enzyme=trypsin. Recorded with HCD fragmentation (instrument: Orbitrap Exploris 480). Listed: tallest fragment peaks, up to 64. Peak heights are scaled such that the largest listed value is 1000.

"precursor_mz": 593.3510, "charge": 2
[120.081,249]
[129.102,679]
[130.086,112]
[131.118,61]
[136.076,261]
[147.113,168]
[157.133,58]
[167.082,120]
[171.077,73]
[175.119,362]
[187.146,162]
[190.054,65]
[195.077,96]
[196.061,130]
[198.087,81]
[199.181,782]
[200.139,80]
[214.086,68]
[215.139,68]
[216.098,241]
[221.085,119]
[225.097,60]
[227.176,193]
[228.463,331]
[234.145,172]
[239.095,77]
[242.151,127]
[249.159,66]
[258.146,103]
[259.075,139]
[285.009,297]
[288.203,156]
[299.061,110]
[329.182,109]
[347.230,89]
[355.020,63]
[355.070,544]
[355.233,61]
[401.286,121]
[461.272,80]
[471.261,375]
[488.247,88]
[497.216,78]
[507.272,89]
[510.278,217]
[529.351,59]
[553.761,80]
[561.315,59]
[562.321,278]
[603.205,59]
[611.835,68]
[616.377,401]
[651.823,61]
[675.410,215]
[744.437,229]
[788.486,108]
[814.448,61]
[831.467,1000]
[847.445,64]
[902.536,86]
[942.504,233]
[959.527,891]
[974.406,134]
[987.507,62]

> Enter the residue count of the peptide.
Residues: 10.

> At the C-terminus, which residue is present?
Arginine [R].

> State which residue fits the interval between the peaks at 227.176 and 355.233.
The interval measures 128.057 and matches glutamine (Q), residue mass 128.059.

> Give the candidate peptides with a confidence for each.
LLQSQSQLLR (99%)

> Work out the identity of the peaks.
- 175.119: y1
- 198.087: internal QS-18
- 199.181: a2
- 216.098: internal QS
- 227.176: b2
- 242.151: internal LQ
- 288.203: y2
- 329.182: internal LQS
- 355.233: b3
- 401.286: y3
- 471.261: y8-18^2
- 529.351: y4
- 616.377: y5
- 744.437: y6
- 814.448: y7-17
- 831.467: y7
- 942.504: y8-17
- 959.527: y8
Likely co-fragmented peptide: EM[Oxidation]TNEEKNIITNLSK/3 at m/z 593.96, with y1 147.113, y2 234.145, y3 347.230, y4 461.272, y5 562.321, y7 788.486, y8 902.536